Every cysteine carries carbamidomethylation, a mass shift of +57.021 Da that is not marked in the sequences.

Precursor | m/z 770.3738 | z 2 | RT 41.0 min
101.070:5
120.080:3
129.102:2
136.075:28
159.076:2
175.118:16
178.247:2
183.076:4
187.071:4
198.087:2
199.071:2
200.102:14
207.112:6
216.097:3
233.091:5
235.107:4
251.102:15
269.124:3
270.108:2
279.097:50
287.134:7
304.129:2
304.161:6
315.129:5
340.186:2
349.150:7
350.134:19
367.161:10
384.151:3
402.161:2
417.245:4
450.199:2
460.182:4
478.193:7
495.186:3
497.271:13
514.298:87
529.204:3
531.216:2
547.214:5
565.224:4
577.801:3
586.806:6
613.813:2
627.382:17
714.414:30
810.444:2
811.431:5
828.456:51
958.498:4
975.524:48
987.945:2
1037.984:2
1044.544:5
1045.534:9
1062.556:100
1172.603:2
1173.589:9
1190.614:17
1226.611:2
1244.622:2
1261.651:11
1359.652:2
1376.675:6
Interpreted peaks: y1 +R (175.118); y2 +E (304.161); y3 +I (417.245); y4 +P (514.298); y5 +L (627.382); y6 +S (714.414); y7 +N (828.456); y8 +F (975.524); y9 +S (1062.556); y10 +Q (1190.614); y11 +A (1261.651); y12 +D (1376.675); b2 +YD (279.097); b3 +A (350.134); b4 +Q (478.193); b5 +S (565.224); y2-NH3 (287.134); y4-NH3 (497.271); y7-H2O (810.444); y7-NH3 (811.431); y8-NH3 (958.498); y9-H2O (1044.544); y9-NH3 (1045.534); y10-H2O (1172.603); y10-NH3 (1173.589); y10-H2O 2+ (586.806); y11-NH3 (1244.622); y12-NH3 (1359.652); b4-H2O (460.182); b5-H2O (547.214); a2 (251.102); a4 (450.199); internal DA-CO (159.076); internal DA (187.071); internal QS-H2O (198.087); internal AQ (200.102); internal SF-CO (207.112); internal QS (216.097); internal SF (235.107); internal DAQ (315.129); internal PIE (340.186); internal SFN (349.150); internal DAQS (402.161); imm Q (101.070); imm F (120.080); imm Y (136.075)
Matches:
  YDAQSFNSLPIER (prob. 99%)
Mass error: -2.3 ppm | Backbone bonds with an ion: 12 of 12 | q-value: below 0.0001 | Measured neutral mass: 1538.733 Da

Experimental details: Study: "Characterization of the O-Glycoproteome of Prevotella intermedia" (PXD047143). The specimen is from Prevotella intermedia ATCC 25611 = DSM 20706. Sample details: strain: ATCC 25611. Protease: trypsin. Data acquired on Orbitrap Fusion Lumos.